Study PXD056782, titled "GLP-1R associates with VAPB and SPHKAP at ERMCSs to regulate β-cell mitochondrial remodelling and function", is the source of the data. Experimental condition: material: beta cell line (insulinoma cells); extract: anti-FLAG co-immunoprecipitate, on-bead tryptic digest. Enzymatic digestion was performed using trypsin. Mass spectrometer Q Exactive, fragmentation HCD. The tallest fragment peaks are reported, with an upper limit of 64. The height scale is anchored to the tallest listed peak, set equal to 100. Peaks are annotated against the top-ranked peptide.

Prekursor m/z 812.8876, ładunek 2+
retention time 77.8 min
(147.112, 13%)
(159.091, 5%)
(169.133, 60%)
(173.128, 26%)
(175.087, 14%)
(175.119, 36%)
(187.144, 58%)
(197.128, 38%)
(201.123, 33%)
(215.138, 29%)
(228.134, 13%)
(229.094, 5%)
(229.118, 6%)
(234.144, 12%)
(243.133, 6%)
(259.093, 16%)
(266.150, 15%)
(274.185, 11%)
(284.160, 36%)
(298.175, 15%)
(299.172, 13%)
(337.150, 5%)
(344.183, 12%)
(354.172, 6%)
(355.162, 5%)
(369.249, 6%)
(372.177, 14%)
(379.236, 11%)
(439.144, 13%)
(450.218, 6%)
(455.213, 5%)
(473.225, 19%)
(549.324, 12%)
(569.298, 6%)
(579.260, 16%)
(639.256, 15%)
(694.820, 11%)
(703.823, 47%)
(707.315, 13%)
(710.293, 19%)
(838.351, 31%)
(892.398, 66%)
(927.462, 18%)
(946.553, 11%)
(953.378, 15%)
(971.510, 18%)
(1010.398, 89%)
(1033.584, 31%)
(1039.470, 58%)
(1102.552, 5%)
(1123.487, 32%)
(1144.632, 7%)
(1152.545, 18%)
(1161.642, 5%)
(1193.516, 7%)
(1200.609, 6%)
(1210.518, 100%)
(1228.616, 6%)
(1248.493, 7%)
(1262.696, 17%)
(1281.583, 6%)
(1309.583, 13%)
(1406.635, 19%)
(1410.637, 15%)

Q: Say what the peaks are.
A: 147.112 y1, 234.144 y2, 450.218 y4, 579.260 y5, 707.315 y6, 892.398 y8, 1039.470 y9, 1152.545 y10, 1281.583 y11, 1410.637 y12, 215.138 b2, 344.183 b3, 473.225 b4, 197.128 b2-H2O, 455.213 b4-H2O, 187.144 a2, 372.177 int. IEE

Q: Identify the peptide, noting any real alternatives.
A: TIEELFGQQEDTSK 0.99

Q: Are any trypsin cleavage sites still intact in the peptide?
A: None were missed.

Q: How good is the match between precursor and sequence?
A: Expected m/z 812.8887; deviation -1.3 ppm.